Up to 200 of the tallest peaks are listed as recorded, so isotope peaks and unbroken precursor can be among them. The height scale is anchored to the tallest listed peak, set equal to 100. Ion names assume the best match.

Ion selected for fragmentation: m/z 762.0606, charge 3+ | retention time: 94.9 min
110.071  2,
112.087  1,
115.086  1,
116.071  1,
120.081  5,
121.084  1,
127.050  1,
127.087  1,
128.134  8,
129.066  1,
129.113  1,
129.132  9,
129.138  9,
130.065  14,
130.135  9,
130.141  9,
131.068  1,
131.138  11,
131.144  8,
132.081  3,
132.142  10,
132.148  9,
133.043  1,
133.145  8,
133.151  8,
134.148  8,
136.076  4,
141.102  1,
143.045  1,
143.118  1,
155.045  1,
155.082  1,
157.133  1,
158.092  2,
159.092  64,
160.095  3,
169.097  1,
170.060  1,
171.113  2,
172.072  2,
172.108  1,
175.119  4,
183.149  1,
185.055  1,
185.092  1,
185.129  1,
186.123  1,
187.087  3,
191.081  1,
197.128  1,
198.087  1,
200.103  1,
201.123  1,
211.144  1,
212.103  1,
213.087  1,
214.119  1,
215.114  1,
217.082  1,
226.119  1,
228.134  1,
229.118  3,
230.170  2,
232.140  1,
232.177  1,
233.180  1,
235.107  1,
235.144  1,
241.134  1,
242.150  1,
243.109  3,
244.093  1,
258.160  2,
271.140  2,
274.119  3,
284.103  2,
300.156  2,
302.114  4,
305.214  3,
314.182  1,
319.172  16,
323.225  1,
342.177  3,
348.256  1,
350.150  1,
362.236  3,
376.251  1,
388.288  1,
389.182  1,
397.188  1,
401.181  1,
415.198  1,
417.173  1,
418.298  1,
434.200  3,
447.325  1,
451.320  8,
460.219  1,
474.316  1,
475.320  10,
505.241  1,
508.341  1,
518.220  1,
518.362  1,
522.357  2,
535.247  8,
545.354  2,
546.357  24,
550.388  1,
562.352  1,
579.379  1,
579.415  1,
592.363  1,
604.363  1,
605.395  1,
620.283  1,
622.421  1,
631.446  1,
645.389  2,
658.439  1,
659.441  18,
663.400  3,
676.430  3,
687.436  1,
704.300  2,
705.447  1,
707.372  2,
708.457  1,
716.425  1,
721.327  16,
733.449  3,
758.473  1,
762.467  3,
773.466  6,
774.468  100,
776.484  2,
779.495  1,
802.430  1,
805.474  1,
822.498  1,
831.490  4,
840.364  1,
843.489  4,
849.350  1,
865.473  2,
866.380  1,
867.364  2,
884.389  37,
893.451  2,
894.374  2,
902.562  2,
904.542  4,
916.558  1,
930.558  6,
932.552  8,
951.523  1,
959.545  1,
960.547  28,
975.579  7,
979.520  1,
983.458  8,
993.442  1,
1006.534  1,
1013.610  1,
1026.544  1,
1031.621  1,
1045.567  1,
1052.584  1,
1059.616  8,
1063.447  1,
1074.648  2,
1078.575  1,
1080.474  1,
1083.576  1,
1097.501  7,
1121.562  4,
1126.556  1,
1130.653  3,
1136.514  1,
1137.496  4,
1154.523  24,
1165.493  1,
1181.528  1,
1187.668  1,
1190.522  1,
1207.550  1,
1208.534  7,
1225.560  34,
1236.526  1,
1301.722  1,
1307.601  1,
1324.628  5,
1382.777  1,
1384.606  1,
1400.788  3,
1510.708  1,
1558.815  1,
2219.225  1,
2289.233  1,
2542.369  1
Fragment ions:
- 175.12: y1 +R
- 232.14: y2 +G
- 319.17: y3 +S
- 434.20: y4 +D
- 535.25: y5 +T
- 721.33: y6 +W
- 884.39: y7 +Y
- 983.46: y8 +V
- 1097.50: y9 +N
- 1154.52: y10 +G
- 1225.56: y11 +A
- 1324.63: y12 +V
- 1510.71: y13 +W
- 362.24: b1 +(+304.21)-G
- 475.32: b2 +I
- 546.36: b3 +A
- 659.44: b4 +I
- 774.47: b5 +D
- 960.55: b6 +W
- 1059.62: b7 +V
- 1130.65: b8 +A
- 1187.67: b9 +G
- 1301.72: b10 +N
- 1400.79: b11 +V
- 158.09: y1-NH3
- 215.11: y2-NH3
- 417.17: y4-NH3
- 518.22: y5-NH3
- 704.30: y6-NH3
- 866.38: y7-H2O
- 867.36: y7-NH3
- 1080.47: y9-NH3
- 1136.51: y10-H2O
- 1137.50: y10-NH3
- 1207.55: y11-H2O
- 1208.53: y11-NH3
- 1307.60: y12-NH3
- 1382.78: b11-H2O
- 447.33: a2
- 518.36: a3
- 631.45: a4
- 932.55: a6
- 1031.62: a7
- 129.07: internal AG
- 143.12: internal VA-CO
- 157.13: internal IA-CO
- 171.11: internal VA
- 172.07: internal GN
- 185.13: internal IA
- 186.12: internal NV-CO
- 201.12: internal ID-CO
- 214.12: internal NV
- 217.08: internal TD
- 228.13: internal VAG
- 229.12: internal ID
- 243.11: internal AGN
- 271.14: internal GNV
- 274.12: internal DW-CO
- 300.16: internal AID
- 302.11: internal DW
- 342.18: internal VAGN
- 350.15: internal YW
- 401.18: internal DWV
- 415.20: internal IDW
- 112.09: R-NH3 immonium
- 129.11: R immonium
- 136.08: Y immonium
- 159.09: W immonium
- 305.21: whole tag
- 128.13: tag reporter
- 129.13: tag reporter
- 129.14: tag reporter
- 130.14: tag reporter
- 130.14: tag reporter
- 131.14: tag reporter
- 131.14: tag reporter
- 132.14: tag reporter
- 132.15: tag reporter
- 133.15: tag reporter
- 133.15: tag reporter
- 134.15: tag reporter
- 160.10: W immonium iso1
ID: (+304.21)-GIAIDWVAGNVYWTDSGR
P(correct): 99%
Modifications: a TMTpro tag on the N-terminus | Chemical formula: C98[13C]7H155N25[15N]2O30 | Theoretical neutral mass: 2283.1609 Da | Precursor error: -0.4 ppm | Explained intensity: 79% | Bond coverage: 17 of 17 | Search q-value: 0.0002 | Protein: Prolow-density lipoprotein receptor-related protein 1 (Lrp1, G3V928)
Apparently also in the isolation window: (+304.21)-LEC(+57.02)WIDPLSMGPQK(+304.21) [z=3] - y1 451.32, y2 579.38, y3 676.43, b3 707.37, y4 733.45, b4 893.45, y6 951.52, b5 1006.53, b6 1121.56

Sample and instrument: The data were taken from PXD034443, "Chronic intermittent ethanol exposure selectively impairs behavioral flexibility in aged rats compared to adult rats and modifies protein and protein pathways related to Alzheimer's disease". Species sampled: Rattus norvegicus. Sample details: material: hippocampus; time: aged (70 weeks old at start); tmt mix: ethanol gavage and water gavage rats; fraction: 11. The protease used was trypsin. The measurements were made on Q Exactive HF.